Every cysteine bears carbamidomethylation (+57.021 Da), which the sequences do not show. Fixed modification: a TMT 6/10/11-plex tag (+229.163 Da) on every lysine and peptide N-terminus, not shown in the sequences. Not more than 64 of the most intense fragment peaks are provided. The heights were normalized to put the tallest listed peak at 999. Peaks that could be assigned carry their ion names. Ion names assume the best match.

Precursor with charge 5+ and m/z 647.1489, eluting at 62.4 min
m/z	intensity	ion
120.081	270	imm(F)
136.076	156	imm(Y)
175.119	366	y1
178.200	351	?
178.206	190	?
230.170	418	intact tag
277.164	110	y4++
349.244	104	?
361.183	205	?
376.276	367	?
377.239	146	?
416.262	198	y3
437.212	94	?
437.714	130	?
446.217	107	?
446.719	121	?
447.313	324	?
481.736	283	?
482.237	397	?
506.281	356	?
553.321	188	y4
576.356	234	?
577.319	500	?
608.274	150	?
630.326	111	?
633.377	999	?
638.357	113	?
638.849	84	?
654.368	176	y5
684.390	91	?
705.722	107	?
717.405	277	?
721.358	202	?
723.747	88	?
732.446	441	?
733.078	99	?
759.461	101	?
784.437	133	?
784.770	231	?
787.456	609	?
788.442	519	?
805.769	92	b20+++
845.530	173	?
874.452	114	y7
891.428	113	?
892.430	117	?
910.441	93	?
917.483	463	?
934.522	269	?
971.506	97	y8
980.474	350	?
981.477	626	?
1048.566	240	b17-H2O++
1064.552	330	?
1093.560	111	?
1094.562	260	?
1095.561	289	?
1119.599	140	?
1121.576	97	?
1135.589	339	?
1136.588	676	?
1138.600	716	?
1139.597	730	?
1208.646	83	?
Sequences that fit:
- VLIGTM[Oxidation]VDRAEAERDVLFPGYTHLQR (0.90)
Modified residues: oxidation on M6
Elemental formula: C140[13C]4H232N39[15N]O42S
Precursor error: +0.3 ppm
Cleavages seen: 7 of 25
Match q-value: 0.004
Order not shown by the fragments: V1-F18, L24-Q25

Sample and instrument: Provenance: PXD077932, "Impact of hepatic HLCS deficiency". Organism of origin: Mus musculus. Experimental condition: run type: fraction series; material: liver; genotype: Hlcs floxed; time: 24 h fasted; tmt mix: eGFP-injected control and iCre-injected Hlcs liver knockout; fraction: 8. Proteins were proteolysed with trypsin. Setup: Orbitrap Fusion Lumos, HCD.